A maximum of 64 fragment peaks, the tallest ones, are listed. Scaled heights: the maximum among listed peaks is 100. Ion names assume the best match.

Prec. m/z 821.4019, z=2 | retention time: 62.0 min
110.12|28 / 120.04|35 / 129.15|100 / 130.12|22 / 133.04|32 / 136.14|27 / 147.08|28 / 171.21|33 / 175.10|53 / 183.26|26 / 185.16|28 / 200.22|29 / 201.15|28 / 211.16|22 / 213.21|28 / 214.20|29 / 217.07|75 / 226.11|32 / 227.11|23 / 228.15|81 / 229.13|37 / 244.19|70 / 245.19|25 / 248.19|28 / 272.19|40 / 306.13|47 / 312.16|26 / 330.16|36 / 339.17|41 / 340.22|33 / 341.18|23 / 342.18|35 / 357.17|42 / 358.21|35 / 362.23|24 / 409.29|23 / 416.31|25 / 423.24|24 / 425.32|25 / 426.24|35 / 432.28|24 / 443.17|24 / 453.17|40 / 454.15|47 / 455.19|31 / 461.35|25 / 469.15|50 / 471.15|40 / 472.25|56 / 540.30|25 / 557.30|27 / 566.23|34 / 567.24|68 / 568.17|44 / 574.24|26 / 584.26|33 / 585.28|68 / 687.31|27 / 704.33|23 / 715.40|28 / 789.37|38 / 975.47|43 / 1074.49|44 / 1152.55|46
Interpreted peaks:
ion	m/z
y1-H2O	129.15
b2	217.07
b4-H2O	472.25
y11	1152.55
b3	330.16
imm(F)	120.04
y2	248.19
y1	147.08
y5-NH3	557.30
imm(Y)	136.14
b3-H2O	312.16
y5	574.24
y4	461.35
y4-H2O or y7²⁺	443.17
y3	362.23
Plausible peptides:
1. SELC[+57.0215]PGGGFYLVNTK, high, 99%
Mods: carbamidomethylation on C4
Backbone bonds with an ion: 8 of 14
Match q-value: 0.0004
Neutral mass: 1640.789 Da

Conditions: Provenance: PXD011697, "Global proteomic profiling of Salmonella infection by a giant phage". Sample from Salmonella phage SPN3US. Recorded for this sample: material: cells; medium: M9CA medium with glucose. Cleavage enzyme: trypsin. Recorded on Orbitrap Fusion Lumos. The fragment scans are low resolution (about ±0.5 m/z).